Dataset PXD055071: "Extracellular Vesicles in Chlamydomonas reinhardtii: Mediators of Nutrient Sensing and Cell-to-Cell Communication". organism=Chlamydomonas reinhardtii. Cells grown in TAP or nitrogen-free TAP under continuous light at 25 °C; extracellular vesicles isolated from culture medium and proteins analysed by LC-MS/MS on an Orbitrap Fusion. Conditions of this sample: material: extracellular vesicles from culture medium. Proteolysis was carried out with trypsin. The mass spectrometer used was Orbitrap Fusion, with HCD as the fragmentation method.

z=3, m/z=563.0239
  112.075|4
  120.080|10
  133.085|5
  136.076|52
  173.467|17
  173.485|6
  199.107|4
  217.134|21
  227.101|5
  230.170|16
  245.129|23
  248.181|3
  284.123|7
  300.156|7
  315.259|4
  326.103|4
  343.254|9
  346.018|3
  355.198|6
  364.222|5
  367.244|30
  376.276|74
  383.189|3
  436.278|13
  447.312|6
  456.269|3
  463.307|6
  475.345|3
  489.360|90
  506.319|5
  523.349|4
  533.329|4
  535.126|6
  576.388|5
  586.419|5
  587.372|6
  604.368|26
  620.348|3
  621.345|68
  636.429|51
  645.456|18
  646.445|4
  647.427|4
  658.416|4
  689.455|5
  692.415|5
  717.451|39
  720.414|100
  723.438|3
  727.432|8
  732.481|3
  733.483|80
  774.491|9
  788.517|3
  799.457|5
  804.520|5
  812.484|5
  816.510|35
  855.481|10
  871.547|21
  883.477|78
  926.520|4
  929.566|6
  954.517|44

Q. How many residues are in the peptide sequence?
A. Number of residues: 12.

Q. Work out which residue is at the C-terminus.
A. K = lysine.

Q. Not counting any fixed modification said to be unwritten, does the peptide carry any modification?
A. Yes. Modification(s): a TMT 6/10/11-plex tag on the N-terminus and a TMT 6/10/11-plex tag on K12.

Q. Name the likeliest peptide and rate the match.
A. [+229.1629]-FGVALVPEGVLK[+229.1629] (prob. 99%)

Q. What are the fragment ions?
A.
489.360  y(2)
376.276  y(1)
717.451  b(5)
816.510  b(6)
604.368  b(4)
871.547  y(6)
645.456  y(4)
230.170  whole tag
436.278  y(6)++
120.080  imm. F
774.491  y(5)
284.123  int. PEG
689.455  a(5)
533.329  b(3)

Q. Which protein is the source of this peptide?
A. Queuine tRNA-ribosyltransferase catalytic subunit 1 (CHLRE_12g558400v5, A0A2K3D5N3), residues 295 to 306.